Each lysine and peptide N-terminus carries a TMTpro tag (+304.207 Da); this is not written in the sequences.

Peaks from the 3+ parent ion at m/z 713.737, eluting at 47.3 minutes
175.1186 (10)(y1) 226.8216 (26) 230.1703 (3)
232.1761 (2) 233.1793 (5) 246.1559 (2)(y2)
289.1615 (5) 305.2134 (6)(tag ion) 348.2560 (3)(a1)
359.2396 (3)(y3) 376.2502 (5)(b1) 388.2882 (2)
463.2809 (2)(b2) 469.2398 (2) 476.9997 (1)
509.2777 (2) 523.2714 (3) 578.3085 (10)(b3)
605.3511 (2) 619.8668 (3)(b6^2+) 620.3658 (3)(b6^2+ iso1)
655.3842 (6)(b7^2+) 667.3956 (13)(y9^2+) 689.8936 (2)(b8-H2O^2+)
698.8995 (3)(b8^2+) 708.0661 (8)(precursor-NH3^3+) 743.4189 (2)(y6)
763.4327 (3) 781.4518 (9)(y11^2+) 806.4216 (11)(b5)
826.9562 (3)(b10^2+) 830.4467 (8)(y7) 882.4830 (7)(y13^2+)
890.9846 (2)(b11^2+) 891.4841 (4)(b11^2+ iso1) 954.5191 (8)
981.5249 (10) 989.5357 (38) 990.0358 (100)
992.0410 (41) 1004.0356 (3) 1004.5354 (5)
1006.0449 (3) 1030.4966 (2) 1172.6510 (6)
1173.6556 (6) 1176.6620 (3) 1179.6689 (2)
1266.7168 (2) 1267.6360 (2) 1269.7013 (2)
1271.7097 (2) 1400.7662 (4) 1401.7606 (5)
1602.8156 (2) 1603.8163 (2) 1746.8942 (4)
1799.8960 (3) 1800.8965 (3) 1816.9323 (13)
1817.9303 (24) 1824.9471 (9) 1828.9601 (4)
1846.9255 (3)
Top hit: ASDLDKASQQQLAR (0.99)
Monoisotopic mass: 2138.1941 Da
Protein match: ATP synthase subunit alpha (atpA, Q6MGM5)
Position in protein: 401-414
Termini: one end was not made by the enzyme
Order not shown by the fragments: L4-D5

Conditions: Peptides were produced with trypsin as the protease. The spectra were recorded on Orbitrap Fusion Lumos.